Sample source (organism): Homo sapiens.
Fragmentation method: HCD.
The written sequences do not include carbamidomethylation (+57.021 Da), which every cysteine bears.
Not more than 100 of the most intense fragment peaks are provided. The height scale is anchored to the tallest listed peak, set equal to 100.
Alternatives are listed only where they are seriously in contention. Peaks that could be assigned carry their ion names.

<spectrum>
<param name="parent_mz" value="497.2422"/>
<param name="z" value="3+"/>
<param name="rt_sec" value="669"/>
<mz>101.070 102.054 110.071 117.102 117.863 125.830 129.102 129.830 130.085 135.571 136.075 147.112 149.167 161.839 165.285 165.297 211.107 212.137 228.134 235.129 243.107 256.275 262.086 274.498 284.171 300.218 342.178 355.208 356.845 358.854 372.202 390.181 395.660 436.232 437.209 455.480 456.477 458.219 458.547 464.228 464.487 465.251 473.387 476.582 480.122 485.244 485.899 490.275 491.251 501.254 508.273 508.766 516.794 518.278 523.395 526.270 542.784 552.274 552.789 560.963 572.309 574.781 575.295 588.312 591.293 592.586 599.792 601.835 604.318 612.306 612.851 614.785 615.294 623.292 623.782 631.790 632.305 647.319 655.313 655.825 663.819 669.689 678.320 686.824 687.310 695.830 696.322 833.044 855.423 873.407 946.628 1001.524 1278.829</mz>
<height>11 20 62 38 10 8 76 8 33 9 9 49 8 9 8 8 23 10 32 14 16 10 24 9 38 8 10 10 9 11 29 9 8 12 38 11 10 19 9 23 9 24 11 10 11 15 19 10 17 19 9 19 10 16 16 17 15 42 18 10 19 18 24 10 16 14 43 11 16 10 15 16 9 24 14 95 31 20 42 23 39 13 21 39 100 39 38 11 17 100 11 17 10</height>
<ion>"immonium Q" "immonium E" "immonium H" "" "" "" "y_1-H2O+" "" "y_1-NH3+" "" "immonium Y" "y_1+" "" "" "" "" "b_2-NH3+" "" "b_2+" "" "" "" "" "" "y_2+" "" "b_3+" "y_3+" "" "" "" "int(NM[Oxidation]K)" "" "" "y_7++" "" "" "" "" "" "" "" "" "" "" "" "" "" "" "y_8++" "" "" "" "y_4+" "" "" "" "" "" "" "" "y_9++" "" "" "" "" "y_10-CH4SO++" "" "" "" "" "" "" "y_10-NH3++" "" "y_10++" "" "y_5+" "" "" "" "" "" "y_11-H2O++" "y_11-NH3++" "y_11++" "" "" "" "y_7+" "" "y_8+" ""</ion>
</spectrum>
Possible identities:
1. VQNM[Oxidation]KPEEYAHK (99%)
Explained intensity: 47%
Bonds covered: 10 of 11
Protein match: Interferon-induced helicase C domain-containing protein 1 (IFIH1, Q9BYX4)
Taxon: Homo sapiens
Observed mass: 1488.705 Da
Stretches of unproven order: P6-E7